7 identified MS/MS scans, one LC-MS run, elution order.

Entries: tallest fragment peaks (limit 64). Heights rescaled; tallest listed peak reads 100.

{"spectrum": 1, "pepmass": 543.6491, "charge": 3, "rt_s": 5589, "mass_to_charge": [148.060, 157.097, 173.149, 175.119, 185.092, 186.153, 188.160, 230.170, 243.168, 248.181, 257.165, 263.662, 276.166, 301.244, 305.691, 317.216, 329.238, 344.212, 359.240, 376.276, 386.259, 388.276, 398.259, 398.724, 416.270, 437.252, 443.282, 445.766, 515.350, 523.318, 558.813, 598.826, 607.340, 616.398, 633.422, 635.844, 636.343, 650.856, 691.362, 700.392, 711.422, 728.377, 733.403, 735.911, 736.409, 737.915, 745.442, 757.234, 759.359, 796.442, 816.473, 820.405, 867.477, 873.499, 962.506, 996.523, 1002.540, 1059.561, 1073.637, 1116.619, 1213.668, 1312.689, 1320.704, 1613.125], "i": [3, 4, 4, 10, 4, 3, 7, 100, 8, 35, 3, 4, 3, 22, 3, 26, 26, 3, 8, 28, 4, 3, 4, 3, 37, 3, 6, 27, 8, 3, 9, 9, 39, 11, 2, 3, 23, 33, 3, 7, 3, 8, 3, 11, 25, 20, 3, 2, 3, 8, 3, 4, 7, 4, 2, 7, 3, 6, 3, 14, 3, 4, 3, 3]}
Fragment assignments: {"157.097": "internal-SP-CO", "185.092": "internal-SP", "230.170": "intact tag", "301.244": "a1", "317.216": "y3^2", "329.238": "b1", "376.276": "y1", "388.276": "a2", "398.259": "b2-H2O", "416.270": "b2", "437.252": "y6-NH3^2", "445.766": "y6^2", "515.350": "y2-NH3", "558.813": "y8^2", "598.826": "y9-NH3^2", "607.340": "y9^2", "616.398": "y3-NH3", "633.422": "y3", "650.856": "y10^2", "745.442": "y4-NH3", "796.442": "b6", "816.473": "y5-NH3", "867.477": "b7", "873.499": "y6-NH3", "996.523": "b8", "1002.540": "y7-NH3", "1116.619": "y8", "1213.668": "y9"}
Assignment: [TMT6plex]-VSPPEGAETRK[TMT6plex]
Confidence: 99%
Molecular formula: C65[13C]8H123N17[15N]2O22; Theoretical neutral mass: 1627.9299 Da

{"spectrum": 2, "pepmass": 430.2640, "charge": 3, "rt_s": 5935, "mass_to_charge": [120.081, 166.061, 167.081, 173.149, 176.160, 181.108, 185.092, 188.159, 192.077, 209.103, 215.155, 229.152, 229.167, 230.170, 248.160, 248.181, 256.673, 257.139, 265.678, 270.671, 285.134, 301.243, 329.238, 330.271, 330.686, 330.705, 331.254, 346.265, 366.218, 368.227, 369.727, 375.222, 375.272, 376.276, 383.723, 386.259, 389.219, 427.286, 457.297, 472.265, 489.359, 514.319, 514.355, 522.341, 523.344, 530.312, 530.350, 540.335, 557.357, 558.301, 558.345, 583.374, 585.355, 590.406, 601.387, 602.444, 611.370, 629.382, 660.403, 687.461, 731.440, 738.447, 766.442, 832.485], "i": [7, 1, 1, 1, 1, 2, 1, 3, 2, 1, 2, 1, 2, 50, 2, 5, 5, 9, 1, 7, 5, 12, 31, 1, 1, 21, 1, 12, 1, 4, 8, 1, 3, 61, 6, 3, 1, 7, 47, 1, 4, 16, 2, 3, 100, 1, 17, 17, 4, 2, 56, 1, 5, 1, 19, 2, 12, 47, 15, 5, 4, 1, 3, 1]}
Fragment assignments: {"120.081": "imm F", "181.108": "internal-AH-CO", "209.103": "internal-AH", "230.170": "intact tag", "257.139": "internal-HF-CO", "285.134": "internal-HF", "301.243": "a1", "329.238": "b1", "330.705": "y3^2", "376.276": "y1", "383.723": "b5^2", "457.297": "b2", "472.265": "y6-NH3^2", "523.344": "y2", "530.350": "a3", "540.335": "b3-H2O", "558.345": "b3", "601.387": "a4", "611.370": "b4-H2O", "629.382": "b4", "660.403": "y3", "731.440": "y4", "738.447": "a5", "766.442": "b5", "832.485": "y5"}
Assignment: [TMT6plex]-VQTAHFK[TMT6plex]
Confidence: 99%
Molecular formula: C54[13C]8H99N13[15N]2O14; Theoretical neutral mass: 1287.7705 Da

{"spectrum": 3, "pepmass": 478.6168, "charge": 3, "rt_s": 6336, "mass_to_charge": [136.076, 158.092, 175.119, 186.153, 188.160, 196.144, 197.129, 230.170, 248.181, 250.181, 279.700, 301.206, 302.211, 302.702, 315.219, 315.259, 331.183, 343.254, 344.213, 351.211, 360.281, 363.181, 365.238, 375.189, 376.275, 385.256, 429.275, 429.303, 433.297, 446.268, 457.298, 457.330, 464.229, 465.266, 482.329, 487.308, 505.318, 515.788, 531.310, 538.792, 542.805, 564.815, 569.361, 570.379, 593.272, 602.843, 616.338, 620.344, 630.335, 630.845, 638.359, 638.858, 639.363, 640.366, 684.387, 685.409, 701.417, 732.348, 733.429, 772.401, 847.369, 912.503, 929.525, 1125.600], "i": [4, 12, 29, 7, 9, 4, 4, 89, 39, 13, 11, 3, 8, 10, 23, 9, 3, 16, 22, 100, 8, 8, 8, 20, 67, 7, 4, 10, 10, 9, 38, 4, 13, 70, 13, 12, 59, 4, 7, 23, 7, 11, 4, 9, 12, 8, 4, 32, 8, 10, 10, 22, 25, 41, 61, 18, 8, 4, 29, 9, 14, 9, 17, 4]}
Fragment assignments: {"230.170": "intact tag", "250.181": "b2^2", "315.259": "a1", "343.254": "b1", "351.211": "b4^2", "376.275": "y1", "465.266": "b6^2", "482.329": "b2-NH3", "487.308": "y2-H2O", "505.318": "y2", "569.361": "b3-NH3", "620.344": "y3", "684.387": "b4-NH3", "701.417": "b4", "733.429": "y4", "912.503": "b6-NH3", "929.525": "b6"}
Assignment: [TMT6plex]-LRSDLDEK[TMT6plex]
Confidence: 99%
Molecular formula: C56[13C]8H110N14[15N]2O20; Theoretical neutral mass: 1432.8291 Da
Probable second peptide in the scan: [TMT6plex]-NLIDRETGMR, charge 3, m/z 478.60; its peaks: y1 175.119, y3 363.181, b2 457.298, y4 464.229, b3 570.379, y5 593.272, b4 685.409

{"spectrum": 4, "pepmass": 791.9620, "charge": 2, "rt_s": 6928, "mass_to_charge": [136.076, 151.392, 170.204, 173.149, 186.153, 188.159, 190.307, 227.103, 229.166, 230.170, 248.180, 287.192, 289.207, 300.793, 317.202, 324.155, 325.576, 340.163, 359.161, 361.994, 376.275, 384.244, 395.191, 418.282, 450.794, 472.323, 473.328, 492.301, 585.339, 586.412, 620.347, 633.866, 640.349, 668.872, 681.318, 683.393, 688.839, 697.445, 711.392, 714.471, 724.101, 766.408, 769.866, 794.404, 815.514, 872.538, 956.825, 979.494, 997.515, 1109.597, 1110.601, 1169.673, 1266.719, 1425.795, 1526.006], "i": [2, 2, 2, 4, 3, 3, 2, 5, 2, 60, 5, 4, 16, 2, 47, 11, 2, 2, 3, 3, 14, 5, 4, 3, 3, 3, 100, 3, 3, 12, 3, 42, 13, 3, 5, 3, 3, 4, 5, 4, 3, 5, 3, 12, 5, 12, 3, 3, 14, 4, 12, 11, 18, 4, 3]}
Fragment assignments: {"227.103": "internal-PE", "230.170": "intact tag", "289.207": "a1", "317.202": "b1", "324.155": "internal-PPE", "376.275": "y1", "395.191": "internal-PPEA", "473.328": "y2", "585.339": "y9^2", "586.412": "y3", "633.866": "y10^2", "640.349": "b4", "683.393": "a5", "697.445": "y4-NH3", "711.392": "b5", "714.471": "y4", "815.514": "y5", "872.538": "y6", "997.515": "b8", "1110.601": "b9", "1169.673": "y9", "1266.719": "y10"}
Assignment: [TMT6plex]-SPPEAGTQLPK[TMT6plex]
Confidence: 99%
Molecular formula: C65[13C]8H121N15[15N]2O21; Theoretical neutral mass: 1581.9132 Da

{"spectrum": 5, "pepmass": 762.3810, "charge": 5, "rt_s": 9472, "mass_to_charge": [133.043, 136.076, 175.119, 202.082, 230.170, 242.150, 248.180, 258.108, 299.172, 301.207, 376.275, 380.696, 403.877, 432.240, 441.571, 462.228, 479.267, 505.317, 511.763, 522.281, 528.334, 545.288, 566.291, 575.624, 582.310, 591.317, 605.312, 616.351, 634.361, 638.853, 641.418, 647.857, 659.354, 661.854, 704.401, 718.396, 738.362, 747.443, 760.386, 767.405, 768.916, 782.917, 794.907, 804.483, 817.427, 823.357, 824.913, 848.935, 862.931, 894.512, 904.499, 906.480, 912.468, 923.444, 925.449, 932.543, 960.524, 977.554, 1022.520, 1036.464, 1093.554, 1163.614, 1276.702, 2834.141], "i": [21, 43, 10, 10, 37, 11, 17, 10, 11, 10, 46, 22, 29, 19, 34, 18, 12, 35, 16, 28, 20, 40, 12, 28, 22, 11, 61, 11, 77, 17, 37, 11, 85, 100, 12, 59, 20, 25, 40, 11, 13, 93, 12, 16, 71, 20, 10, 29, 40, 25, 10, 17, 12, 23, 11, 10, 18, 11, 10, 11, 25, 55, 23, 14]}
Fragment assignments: {"133.043": "imm C(cam)", "202.082": "internal-NS", "230.170": "intact tag", "242.150": "internal-QL", "258.108": "internal-QE", "299.172": "internal-QLG", "301.207": "b1", "376.275": "y1", "403.877": "b9^3", "441.571": "b10^3", "479.267": "b11^3", "505.317": "y2", "522.281": "b12^3", "575.624": "b13^3", "605.312": "b9^2", "616.351": "y3-H2O", "634.361": "y3", "659.354": "b5", "661.854": "b10^2", "718.396": "b11^2", "747.443": "y4", "782.917": "b12^2", "862.931": "b13^2", "894.512": "y5", "912.468": "b14^2", "977.554": "y6-CH4SO", "1163.614": "y8-CH4SO", "1276.702": "y9-CH4SO"}
Assignment: [TMT6plex]-AAATDHRQELIEC[Carbamidomethyl]VANSDEQLGEM[Oxidation]FLEEK[TMT6plex]
Confidence: 90%
Molecular formula: C155[13C]8H261N41[15N]2O57S2; Theoretical neutral mass: 3806.8497 Da

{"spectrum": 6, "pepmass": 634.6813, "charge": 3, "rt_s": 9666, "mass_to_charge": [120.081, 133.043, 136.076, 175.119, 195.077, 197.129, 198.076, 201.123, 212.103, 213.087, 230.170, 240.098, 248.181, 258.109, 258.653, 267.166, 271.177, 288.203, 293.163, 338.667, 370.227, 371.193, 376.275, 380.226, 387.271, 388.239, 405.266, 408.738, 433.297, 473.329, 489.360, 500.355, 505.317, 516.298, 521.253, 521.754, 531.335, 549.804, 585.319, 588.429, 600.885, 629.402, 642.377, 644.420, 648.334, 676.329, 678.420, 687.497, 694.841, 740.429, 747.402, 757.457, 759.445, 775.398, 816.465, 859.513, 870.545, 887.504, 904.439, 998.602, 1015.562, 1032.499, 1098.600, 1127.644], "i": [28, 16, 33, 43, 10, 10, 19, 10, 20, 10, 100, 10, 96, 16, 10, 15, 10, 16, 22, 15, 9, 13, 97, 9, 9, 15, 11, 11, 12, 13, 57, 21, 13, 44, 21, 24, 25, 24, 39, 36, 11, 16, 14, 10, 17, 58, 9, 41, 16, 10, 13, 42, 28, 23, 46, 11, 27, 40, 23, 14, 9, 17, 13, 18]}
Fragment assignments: {"133.043": "imm C(cam)", "175.119": "y1", "230.170": "intact tag", "271.177": "y2-NH3", "288.203": "y2", "370.227": "b2-H2O", "371.193": "internal-EQI", "387.271": "y3", "388.239": "b2", "500.355": "y4", "516.298": "b3", "629.402": "y5", "648.334": "a4", "676.329": "b4", "740.429": "y6-NH3", "747.402": "a5", "757.457": "y6", "775.398": "b5", "870.545": "y7", "904.439": "b6", "998.602": "y8", "1032.499": "b7", "1127.644": "y9"}
Assignment: [TMT6plex]-GTQC[Carbamidomethyl]VEQIQELVLR
Confidence: 99%
Molecular formula: C78[13C]4H141N22[15N]O26S; Theoretical neutral mass: 1901.0243 Da

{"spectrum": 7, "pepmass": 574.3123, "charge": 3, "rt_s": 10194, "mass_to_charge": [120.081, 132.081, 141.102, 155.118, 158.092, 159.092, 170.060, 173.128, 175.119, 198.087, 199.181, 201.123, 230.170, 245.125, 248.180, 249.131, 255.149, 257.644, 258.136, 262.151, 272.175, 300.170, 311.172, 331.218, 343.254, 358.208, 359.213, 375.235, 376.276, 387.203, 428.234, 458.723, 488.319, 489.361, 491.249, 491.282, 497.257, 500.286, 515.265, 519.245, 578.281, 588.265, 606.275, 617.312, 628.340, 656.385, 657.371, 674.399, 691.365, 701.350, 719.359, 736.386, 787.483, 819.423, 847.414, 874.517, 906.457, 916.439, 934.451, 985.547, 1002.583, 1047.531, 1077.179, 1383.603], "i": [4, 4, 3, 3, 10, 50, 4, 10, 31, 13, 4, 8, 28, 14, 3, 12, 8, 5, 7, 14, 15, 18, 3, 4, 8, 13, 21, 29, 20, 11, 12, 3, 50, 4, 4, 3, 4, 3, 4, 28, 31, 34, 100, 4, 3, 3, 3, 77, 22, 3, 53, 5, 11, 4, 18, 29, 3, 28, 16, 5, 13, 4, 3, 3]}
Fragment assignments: {"158.092": "y1-NH3", "159.092": "imm W", "173.128": "internal-SL-CO", "175.119": "y1", "201.123": "internal-SL", "230.170": "intact tag", "245.125": "y2-NH3", "262.151": "y2", "272.175": "internal-LW-CO", "300.170": "internal-LW", "331.218": "a1", "358.208": "y3-NH3", "359.213": "b1", "375.235": "y3", "387.203": "internal-SLW", "488.319": "y4", "491.249": "a2", "500.286": "internal-SLWL", "515.265": "internal-QSLW", "519.245": "b2", "578.281": "a3", "588.265": "b3-H2O", "606.275": "b3", "656.385": "y5-H2O", "657.371": "y5-NH3", "674.399": "y5", "691.365": "a4", "701.350": "b4-H2O", "719.359": "b4", "787.483": "y6", "819.423": "a5", "847.414": "b5", "874.517": "y7", "906.457": "a6", "916.439": "b6-H2O", "934.451": "b6", "985.547": "y8-NH3", "1002.583": "y8", "1047.531": "b7"}
Assignment: [TMT6plex]-EC[Carbamidomethyl]SLQSLWLLSR
Confidence: 99%
Molecular formula: C73[13C]4H126N19[15N]O22S; Theoretical neutral mass: 1719.9181 Da

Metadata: organism=Homo sapiens. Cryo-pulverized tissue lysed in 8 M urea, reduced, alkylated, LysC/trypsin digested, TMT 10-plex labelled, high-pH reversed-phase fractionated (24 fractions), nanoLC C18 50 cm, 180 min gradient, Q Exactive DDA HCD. Recorded for this sample: material: lung tissue; clinical group: never-smoker lung adenocarcinoma without EGFR or ALK alteration; extract: tryptic peptides, high-pH reversed-phase fraction, global proteome; fraction: 14. The peptides come from proteins digested with trypsin. Acquired on Q Exactive with HCD.